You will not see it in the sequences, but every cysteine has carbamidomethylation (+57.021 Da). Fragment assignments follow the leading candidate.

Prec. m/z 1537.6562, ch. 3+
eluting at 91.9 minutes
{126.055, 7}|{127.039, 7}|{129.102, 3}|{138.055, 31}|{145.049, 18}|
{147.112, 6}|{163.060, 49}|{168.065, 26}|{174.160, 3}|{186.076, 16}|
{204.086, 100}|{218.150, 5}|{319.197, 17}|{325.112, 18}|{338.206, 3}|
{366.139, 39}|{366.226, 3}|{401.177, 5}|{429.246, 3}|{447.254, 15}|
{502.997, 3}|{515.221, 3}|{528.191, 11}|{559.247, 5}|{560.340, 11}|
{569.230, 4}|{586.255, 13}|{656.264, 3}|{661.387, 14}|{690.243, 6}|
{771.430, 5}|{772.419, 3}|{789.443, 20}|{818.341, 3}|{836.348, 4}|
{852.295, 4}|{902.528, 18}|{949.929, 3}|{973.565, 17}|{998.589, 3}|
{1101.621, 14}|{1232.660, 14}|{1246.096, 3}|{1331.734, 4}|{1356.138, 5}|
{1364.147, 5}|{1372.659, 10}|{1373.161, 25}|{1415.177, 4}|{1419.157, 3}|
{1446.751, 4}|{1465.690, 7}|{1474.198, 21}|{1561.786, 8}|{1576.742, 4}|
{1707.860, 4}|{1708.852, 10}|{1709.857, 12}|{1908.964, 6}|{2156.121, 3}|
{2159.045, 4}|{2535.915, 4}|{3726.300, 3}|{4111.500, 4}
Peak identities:
- 147.112: y1
- 218.150: y2
- 319.197: y3
- 447.254: y4
- 560.340: y5
- 661.387: y6
- 789.443: y7
- 902.528: y8
- 973.565: y9
- 1101.621: y10
- 1232.660: y11
- 1331.734: y12
- 1446.751: y13
- 1561.786: y14
- 1708.852: y15
- 1908.964: y17
- 2159.045: y19
- 401.177: b4
- 515.221: b5
- 586.255: b6
- 836.348: b8
- 129.102: y1-18
- 429.246: y4-18
- 771.430: y7-18
- 772.419: y7-17
- 569.230: b6-17
- 656.264: b7-17
- 818.341: b8-18
- 138.055: oxonium HexNAc fragment
- 168.065: oxonium HexNAc-2H2O
- 186.076: oxonium HexNAc-H2O
- 204.086: oxonium HexNAc
- 366.139: oxonium HexHexNAc
- 528.191: oxonium Hex2HexNAc
- 1372.659: Y0^2
- 1474.198: Y1^2
- 1373.161: Y0^2 isotope
- 1709.857: y15 isotope
Rank 1: NSQAN[Glycan:HexNAc2Hex9]ASYSLFDDVMQALQTLQTAK with an M+2 precursor
P(correct): 90%
Mods: an N-glycan of composition HexNAc2Hex9 on N5
Calculated monoisotopic mass: 4607.9465 Da
Protein match: Glucan 1,3-beta-glucosidase BGL2 (BGL2, Q5AMT2)
Residues: 193-217
Species: Candida albicans
Precursor neutral mass: 4609.947 Da (M+2 peak)
Residues whose order the peaks leave open: N1-A4, S7-Y8, S9-L10

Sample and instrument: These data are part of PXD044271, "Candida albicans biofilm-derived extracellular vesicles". The sample comes from Candida albicans. Proteomic identification of proteins carried by extracellular vesicles isolated from 48-h biofilms of Candida albicans, used to study the vesicles' roles in caspofungin tolerance, biofilm detachment and proteolytic activity. The deposited run covers vesicles from strain SC5314. Proteolytic enzyme: trypsin. Measured on Q Exactive HF.